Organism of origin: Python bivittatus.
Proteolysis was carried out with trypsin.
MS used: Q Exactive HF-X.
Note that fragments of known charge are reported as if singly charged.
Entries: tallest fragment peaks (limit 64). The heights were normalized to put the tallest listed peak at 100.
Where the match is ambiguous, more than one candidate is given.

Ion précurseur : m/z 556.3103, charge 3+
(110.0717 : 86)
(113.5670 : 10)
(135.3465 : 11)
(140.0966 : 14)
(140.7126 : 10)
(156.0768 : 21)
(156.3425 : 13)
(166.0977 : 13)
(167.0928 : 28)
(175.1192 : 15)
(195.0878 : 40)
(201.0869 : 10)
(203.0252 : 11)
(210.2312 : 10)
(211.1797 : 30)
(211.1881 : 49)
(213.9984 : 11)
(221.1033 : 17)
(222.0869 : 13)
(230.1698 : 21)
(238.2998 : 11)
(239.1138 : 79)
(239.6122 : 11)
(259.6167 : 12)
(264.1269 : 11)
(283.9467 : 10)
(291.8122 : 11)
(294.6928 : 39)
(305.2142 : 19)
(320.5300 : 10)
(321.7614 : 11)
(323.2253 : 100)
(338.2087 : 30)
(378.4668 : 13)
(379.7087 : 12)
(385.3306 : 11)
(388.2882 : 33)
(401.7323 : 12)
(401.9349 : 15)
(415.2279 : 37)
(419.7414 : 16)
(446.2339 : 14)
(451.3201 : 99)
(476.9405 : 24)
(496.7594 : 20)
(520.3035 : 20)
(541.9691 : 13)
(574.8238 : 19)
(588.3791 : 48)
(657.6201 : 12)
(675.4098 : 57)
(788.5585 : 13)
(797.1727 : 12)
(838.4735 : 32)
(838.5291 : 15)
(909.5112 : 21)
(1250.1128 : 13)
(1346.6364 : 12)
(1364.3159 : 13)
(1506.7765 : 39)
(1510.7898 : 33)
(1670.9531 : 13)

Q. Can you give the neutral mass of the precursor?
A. Neutral mass: 1665.909 Da; formula: (m/z − 1.00728) × 3.

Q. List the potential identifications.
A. [TMTpro]-THGSAAYSHK[TMTpro]
Posterior probability: 98%

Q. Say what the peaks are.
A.
451.3201 y1
110.0717 imm(H)
675.4098 y3
588.3791 y2
294.6928 y2^2+
415.2279 b6^2+
838.4735 y4
338.2087 y3^2+
909.5112 y5
496.7594 b7^2+
305.2142 intact tag
419.7414 y4^2+
379.7087 b5^2+

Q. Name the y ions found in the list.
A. y1, y2, y3, y4 and y5.

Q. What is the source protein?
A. Myomesin-1-like (LOC103061972, A0A9F2QWU4), residues 41 to 50.

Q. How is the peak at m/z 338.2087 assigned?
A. The peak at m/z 338.2087 comes from y3^2+, that is, the last 3 residues (SHK), charge 2+.

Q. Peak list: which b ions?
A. b5, b6 and b7.